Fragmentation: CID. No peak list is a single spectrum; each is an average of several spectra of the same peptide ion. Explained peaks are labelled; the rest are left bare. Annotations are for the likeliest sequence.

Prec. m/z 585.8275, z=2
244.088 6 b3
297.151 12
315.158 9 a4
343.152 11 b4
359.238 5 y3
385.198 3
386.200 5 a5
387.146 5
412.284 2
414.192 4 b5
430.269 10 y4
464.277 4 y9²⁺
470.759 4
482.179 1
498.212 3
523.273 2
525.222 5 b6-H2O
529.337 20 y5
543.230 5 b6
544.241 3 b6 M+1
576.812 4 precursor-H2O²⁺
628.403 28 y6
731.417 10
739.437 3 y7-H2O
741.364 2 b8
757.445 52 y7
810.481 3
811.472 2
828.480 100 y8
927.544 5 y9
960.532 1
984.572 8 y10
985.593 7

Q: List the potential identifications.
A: ADGVAEVVAALR 0.99

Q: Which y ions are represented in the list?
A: y3, y4, y5, y6, y7, y8, y9 and y10.

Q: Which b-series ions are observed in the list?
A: b3, b4, b5, b6 and b8.